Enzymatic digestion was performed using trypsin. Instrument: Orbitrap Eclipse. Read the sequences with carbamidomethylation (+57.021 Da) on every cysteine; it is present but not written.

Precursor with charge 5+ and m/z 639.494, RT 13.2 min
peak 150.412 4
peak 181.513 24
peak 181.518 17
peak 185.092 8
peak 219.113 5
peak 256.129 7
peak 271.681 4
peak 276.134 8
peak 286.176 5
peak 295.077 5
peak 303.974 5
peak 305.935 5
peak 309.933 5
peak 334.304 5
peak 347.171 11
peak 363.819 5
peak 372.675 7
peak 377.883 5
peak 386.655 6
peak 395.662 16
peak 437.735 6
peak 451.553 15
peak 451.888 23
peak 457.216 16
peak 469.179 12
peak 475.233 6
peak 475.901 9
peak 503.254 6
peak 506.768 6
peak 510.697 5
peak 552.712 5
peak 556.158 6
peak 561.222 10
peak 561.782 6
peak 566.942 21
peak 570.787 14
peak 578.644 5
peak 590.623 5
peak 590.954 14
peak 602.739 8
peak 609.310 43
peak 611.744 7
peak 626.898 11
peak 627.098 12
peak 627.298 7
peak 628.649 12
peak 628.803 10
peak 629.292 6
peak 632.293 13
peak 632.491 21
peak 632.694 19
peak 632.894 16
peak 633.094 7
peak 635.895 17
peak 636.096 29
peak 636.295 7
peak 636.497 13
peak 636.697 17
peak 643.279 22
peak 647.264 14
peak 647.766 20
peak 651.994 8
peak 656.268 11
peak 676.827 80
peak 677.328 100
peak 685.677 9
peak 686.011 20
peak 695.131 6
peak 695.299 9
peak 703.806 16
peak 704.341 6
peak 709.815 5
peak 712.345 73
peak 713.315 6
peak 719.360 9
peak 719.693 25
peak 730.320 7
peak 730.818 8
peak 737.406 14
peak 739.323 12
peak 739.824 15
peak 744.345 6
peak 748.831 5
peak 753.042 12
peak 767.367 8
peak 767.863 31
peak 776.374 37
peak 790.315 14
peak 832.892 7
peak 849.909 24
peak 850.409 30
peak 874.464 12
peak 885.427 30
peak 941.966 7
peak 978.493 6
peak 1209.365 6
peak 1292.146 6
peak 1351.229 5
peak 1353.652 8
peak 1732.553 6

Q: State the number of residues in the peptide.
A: 28 amino acid residues.

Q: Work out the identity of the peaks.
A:
* 219.113 = int. AF
* 276.134 = int. FQ
* 286.176 = int. TAL
* 295.077 = int. M[Oxidation]M[Oxidation]
* 347.171 = int. AFQ
* 386.655 = b7-H2O 2+
* 395.662 = b7 2+
* 437.735 = y7 2+
* 451.553 = y11 3+
* 451.888 = y11 3+ 13C
* 457.216 = b4
* 469.179 = b8 2+
* 475.233 = y12 3+
* 510.697 = b9-H2O 2+
* 561.222 = b10-H2O 2+
* 561.782 = y9-H2O 2+
* 566.942 = y14 3+
* 570.787 = y9 2+
* 590.623 = y15 3+
* 609.310 = y5
* 611.744 = b11-H2O 2+
* 635.895 = precursor-H2O 5+
* 636.096 = precursor-NH3 5+
* 636.295 = precursor-NH3 5+ 13C
* 636.497 = precursor-NH3 5+ 13C2
* 636.697 = precursor-NH3 5+ 13C3
* 643.279 = b6
* 647.264 = b12-H2O 2+
* 647.766 = b12-H2O 2+ 13C
* 651.994 = y17 3+
* 656.268 = b12 2+
* 676.827 = y11 2+
* 677.328 = y11 2+ 13C
* 685.677 = y18 3+
* 686.011 = y18 3+ 13C
* 703.806 = b13-H2O 2+
* 712.345 = y12 2+
* 719.360 = y19 3+
* 737.406 = y6
* 739.323 = b14-H2O 2+
* 739.824 = b14-NH3 2+
* 744.345 = int. PDEHHK
* 753.042 = y20 3+
* 767.367 = y13-H2O 2+
* 767.863 = y13-NH3 2+
* 776.374 = y13 2+
* 790.315 = b7
* 849.909 = y14 2+
* 850.409 = y14 2+ 13C
* 874.464 = y7
* 885.427 = y15 2+
* 941.966 = y16 2+

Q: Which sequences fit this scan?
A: DRANGEM[Oxidation]M[Oxidation]TTTALAFQAPDEHHKPEHAR (99%)